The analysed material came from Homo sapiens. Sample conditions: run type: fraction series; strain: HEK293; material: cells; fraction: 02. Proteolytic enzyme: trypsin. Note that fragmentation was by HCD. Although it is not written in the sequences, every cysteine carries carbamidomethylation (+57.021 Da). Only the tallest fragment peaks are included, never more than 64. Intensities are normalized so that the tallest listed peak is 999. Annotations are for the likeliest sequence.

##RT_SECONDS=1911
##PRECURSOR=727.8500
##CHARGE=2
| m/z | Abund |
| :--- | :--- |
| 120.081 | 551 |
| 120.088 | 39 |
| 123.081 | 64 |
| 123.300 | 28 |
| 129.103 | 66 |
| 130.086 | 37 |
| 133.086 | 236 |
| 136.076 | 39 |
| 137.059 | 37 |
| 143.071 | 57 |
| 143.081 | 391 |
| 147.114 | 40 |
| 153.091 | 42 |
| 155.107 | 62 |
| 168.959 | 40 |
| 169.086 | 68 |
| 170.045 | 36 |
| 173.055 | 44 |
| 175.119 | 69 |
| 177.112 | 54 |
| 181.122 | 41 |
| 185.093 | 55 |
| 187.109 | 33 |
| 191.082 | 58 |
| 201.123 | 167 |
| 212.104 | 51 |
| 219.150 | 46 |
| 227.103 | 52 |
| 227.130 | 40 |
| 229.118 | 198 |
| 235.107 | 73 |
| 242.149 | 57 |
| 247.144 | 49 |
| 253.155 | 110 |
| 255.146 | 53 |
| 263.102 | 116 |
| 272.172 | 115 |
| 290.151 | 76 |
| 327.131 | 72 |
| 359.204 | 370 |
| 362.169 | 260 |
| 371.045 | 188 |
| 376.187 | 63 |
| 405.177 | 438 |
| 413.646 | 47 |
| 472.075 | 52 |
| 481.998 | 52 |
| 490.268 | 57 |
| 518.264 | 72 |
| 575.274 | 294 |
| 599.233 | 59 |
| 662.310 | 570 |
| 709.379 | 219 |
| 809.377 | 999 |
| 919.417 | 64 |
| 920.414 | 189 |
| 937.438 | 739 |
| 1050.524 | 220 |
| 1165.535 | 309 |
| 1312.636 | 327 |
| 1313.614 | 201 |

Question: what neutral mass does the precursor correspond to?
1453.685 Da; that is (m/z − 1.00728) times 2.

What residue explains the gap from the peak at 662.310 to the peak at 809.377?
Measured gap 147.067 versus residue mass 147.068: a match to phenylalanine (F).

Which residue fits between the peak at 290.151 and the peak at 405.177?
The spacing comes out at 115.026. That corresponds to aspartate (D), residue mass 115.027.

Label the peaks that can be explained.
175.119 y1
272.172 y2
359.204 y3
575.274 y5
662.310 y6
809.377 y7
937.438 y8
1050.524 y9
1165.535 y10
1312.636 y11
143.081 b1
290.151 b2
405.177 b3
518.264 b4
255.146 y2-NH3
919.417 y8-H2O
920.414 y8-NH3
490.268 a4
185.093 internal-SP
201.123 internal-DL-CO
229.118 internal-DL
235.107 internal-FS
242.149 internal-LQ
263.102 internal-FD
376.187 internal-FDL
120.081 imm F

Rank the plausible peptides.
[+43.0058]-VFDLQFSTDSPR
Est. probability: 0.99
Runners-up: -

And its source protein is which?
Condensin complex subunit 2 (NCAPH, Q15003), residues 72 to 83.

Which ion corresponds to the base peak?
m/z 809.377, ion y7, the last 7 residues (FSTDSPR), charge 1+.